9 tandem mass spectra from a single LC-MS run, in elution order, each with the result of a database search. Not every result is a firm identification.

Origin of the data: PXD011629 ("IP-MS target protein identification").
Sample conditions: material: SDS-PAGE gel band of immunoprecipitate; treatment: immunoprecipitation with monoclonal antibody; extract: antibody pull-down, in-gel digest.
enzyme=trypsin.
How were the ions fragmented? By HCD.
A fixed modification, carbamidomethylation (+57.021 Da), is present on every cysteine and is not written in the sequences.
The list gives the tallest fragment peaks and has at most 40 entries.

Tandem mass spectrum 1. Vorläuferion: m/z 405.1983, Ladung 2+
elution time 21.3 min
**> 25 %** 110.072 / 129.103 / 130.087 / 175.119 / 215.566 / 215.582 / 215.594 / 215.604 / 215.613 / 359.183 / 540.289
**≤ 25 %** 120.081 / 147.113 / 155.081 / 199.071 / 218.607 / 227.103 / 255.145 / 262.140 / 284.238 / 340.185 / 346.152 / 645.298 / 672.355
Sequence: none found

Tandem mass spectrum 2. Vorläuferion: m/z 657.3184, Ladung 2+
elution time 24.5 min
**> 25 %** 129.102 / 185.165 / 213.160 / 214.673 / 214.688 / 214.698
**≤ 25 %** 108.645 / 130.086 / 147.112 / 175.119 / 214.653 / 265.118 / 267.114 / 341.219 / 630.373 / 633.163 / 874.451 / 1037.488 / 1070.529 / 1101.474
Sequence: no confident match

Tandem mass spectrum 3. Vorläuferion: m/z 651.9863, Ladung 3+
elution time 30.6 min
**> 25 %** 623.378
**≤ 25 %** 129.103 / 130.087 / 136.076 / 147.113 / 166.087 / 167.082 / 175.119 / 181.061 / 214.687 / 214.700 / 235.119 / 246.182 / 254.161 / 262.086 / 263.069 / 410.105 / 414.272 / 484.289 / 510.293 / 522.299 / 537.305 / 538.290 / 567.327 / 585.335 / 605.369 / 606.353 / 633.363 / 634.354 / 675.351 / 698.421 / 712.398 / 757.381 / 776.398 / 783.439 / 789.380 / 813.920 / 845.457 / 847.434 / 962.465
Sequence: not identified

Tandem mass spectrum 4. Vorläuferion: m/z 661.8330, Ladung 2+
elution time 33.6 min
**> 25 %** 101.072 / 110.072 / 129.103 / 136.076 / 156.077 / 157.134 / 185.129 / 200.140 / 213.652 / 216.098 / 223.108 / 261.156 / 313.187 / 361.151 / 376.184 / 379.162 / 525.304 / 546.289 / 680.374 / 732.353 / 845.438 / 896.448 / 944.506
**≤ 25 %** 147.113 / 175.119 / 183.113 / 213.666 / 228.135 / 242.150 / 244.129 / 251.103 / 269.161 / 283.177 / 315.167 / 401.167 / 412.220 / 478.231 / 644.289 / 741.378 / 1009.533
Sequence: unidentified

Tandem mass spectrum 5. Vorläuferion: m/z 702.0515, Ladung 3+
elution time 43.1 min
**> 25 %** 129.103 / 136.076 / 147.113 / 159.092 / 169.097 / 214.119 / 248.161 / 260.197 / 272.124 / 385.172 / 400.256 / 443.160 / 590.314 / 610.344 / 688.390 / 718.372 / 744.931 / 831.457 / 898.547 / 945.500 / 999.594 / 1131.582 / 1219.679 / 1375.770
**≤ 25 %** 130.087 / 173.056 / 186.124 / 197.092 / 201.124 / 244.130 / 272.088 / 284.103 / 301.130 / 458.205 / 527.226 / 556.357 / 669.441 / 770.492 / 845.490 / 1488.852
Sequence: no confident match
Part of the spectrum fits: VNNSSLIGVGYTQTLRPGVK/3 at m/z 701.72, with y1 147.113, b2 214.119, y4 400.256, y5 556.357, y6 669.441, y7 770.492, y8 898.547, y9 999.594, y11 1219.679, y13 1375.770, y14 1488.852

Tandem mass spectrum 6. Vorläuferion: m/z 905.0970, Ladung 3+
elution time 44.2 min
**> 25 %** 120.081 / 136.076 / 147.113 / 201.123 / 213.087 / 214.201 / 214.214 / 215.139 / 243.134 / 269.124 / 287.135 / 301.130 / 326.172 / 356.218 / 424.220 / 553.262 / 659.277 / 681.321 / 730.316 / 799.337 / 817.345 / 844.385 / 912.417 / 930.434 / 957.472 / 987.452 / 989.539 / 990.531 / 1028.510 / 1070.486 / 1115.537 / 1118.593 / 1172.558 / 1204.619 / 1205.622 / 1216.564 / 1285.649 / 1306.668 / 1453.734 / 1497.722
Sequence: not identified

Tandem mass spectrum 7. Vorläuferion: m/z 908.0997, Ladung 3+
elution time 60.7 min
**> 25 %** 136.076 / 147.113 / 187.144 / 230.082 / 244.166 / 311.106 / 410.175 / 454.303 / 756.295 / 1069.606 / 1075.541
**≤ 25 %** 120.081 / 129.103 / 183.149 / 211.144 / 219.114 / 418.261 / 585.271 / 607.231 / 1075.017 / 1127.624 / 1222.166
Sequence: unknown

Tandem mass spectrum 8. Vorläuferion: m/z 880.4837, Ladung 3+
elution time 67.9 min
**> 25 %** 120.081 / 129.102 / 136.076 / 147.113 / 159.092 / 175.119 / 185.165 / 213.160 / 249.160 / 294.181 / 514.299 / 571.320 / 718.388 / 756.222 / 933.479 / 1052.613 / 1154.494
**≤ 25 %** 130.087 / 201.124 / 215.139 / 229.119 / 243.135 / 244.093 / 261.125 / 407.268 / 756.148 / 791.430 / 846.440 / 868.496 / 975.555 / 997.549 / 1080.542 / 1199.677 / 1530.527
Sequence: no reliable match

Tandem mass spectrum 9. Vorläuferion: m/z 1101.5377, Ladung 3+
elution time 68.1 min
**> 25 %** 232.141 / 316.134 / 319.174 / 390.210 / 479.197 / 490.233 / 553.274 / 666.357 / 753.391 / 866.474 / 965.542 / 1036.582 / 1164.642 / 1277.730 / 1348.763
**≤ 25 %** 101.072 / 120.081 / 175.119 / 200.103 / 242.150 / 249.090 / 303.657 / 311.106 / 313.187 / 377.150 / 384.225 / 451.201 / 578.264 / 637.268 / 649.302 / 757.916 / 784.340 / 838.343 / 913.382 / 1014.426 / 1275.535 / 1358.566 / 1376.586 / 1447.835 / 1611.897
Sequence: unidentified